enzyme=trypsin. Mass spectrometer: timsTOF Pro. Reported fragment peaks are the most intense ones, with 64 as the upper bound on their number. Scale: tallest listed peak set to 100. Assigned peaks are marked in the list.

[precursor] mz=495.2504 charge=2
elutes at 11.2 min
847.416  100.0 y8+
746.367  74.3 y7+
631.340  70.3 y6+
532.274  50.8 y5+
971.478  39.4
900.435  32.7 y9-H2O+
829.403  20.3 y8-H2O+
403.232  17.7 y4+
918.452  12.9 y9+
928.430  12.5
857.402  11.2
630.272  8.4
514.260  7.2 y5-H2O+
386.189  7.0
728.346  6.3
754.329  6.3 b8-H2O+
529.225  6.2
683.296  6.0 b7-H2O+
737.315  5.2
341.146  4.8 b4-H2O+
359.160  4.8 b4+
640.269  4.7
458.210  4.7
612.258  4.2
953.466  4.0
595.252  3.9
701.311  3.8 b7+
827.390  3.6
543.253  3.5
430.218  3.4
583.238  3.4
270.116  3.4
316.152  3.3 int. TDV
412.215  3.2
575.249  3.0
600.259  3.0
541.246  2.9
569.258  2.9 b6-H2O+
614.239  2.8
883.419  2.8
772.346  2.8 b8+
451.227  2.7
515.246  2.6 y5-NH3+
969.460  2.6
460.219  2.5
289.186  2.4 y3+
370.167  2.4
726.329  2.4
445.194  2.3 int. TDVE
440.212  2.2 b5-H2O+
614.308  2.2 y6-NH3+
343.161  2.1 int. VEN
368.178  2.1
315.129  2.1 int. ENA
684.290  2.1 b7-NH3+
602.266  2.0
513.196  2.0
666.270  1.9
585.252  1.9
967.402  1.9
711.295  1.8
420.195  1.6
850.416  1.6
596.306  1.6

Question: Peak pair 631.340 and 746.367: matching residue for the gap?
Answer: The gap equals 115.027 and corresponds to aspartate (D), which has a residue mass of 115.027.

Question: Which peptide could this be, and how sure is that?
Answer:
1. AATDVENAAK, probability 0.99

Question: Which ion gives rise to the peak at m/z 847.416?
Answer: What appears at m/z 847.416 is y8+, namely the last 8 residues (TDVENAAK), charge 1+.

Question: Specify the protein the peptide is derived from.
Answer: Late embryogenesis abundant protein (SAMN05444388_101126, A0A1M6RQP1), residues 82 to 91 (shared; other genes: 1).

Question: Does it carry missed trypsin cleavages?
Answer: None.

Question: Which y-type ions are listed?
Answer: y3, y4, y5, y6, y7, y8 and y9.